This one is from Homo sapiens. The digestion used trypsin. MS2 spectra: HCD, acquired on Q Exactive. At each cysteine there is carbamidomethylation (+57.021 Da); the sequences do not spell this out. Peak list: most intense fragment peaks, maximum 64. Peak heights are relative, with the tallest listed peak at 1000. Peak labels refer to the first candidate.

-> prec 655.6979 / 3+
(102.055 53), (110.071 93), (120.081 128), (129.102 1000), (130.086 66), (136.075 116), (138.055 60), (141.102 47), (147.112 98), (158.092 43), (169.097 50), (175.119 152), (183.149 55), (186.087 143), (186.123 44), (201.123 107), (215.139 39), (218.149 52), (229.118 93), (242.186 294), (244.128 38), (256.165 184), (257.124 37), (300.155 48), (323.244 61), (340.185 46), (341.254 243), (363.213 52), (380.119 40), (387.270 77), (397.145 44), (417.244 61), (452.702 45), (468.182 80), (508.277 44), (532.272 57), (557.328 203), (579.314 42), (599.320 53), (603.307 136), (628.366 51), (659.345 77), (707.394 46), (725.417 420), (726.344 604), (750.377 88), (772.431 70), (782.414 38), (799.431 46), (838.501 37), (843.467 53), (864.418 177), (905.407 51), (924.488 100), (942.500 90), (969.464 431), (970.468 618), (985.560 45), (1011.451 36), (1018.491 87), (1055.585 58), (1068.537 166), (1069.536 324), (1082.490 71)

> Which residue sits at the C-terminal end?
Lysine (K).

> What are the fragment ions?
120.08 is immonium F, 129.10 is y_1-18, 130.09 is y_1-17, 147.11 is y_1, 158.09 is a_2, 186.09 is b_2, 201.12 is y_2-17, 218.15 is y_2, 257.12 is b_3, 363.21 is y_7^2+, 557.33 is y_5, 628.37 is y_6, 725.42 is y_7, 782.41 is b_8, 838.50 is y_8

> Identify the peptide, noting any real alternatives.
1. ANAGKPKDPTFIPAPIQ[Deamidated]AK - 0.95

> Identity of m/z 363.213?
It is y_7^2+ at m/z 363.213: the last 7 residues (PAPIQAK), charge 2+.

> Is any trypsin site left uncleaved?
1 missed: after K7.

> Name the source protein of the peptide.
Angiotensinogen (AGT, P01019), residues 48 to 66.

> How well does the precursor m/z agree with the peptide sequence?
The theoretical m/z is 655.6983, which gives an error of -0.6 ppm.